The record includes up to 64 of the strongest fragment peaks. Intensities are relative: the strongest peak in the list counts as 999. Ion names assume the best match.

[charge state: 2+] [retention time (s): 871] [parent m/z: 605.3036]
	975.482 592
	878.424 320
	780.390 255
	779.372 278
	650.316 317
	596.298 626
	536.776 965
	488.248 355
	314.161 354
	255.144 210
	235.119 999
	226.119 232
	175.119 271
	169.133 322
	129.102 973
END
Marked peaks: b2 at 235.119, y10++ at 536.776, precursor-H2O++ at 596.298, y9 at 975.482, y9++ at 488.248, b3-H2O at 314.161, y8 at 878.424, y6 at 650.316, y7 at 779.372, y1 at 175.119, y2-NH3 at 255.144
Match: HPPVEGSYAPR (99%)
Mods: none; Chemical formula: C54H80N16O16; Calculated mass: 1208.5938 Da; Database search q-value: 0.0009; Protein: Staphylococcal nuclease domain-containing protein 1 (Snd1, Q78PY7); Organism: Mus musculus; Termini: one end was not made by the enzyme

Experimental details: organism=Mus musculus. The study examines how loss of complex I subunit NDUFS4, in a mouse model of Leigh syndrome, affects complex I structure, assembly and function. This dataset gives label-free relative quantification of proteins in kidney mitochondrial membranes from wild-type and ndufs4 knockout littermates, with repeated injections of one sample per genotype. Experimental condition: material: kidney mitochondrial membranes; genotype: wild type; health: healthy; time: age 4-5 weeks. Cleavage enzyme: trypsin. MS instrument: Q Exactive HF | fragmentation: HCD.